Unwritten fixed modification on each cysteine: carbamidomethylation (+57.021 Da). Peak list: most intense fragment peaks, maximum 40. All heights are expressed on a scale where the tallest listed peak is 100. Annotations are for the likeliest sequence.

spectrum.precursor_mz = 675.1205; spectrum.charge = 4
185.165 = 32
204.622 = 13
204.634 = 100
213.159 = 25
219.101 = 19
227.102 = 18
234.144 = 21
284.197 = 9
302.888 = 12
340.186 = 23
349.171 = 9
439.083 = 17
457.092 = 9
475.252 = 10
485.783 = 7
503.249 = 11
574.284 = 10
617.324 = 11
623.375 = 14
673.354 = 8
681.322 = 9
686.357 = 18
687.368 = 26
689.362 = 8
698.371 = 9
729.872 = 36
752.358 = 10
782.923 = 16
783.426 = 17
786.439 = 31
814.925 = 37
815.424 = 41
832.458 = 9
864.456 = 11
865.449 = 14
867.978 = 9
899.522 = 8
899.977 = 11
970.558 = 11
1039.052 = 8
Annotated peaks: 815.42 y16^2 isotope; 814.93 y16^2; 729.87 y14^2; 185.17 a2; 786.44 b7; 687.37 PELYIA internal; 213.16 b2; 340.19 PEL internal; 234.14 y2; 227.10 PE internal; 686.36 y13^2; 783.43 y16-CH4SO^2 isotope; 782.92 y16-CH4SO^2; 623.38 b6; 865.45 y8; 617.32 y6-CH4SO; 970.56 b9; 864.46 y17^2; 503.25 PELY internal; 899.98 y18^2; 752.36 y7; 867.98 y18-CH4SO^2; 681.32 y6; 284.20 b3; 832.46 y17-CH4SO^2; 349.17 y3; 899.52 b8
Proposed sequence: IVAPELYIAVGISGAIQHLAGM[Oxidation]KDSK (near certain, 99%)
Modified residues: oxidation on M22
Formula: C121H201N31O36S
Calculated monoisotopic mass: 2696.4571 Da
Precursor mass error: -1.6 ppm
Share of listed intensity explained: 68%
Cleavages seen: 14 of 25
From protein: Electron transfer flavoprotein subunit alpha, mitochondrial (Etfa, Q99LC5)
Protein positions: 269-294
Neutral mass: 2696.453 Da
Residues the ladder does not order: I1-V2, P4-L6, G11-I12, G14-H18, G21-K23, S25-K26

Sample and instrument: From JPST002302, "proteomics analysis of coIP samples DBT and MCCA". Species sampled: Mus musculus. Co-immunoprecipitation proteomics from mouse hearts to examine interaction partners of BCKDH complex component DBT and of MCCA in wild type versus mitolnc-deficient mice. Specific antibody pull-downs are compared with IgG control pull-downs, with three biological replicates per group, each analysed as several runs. Sample details: treatment: IgG control pull-down. The peptides result from digestion with trypsin. Acquired on Q Exactive with HCD.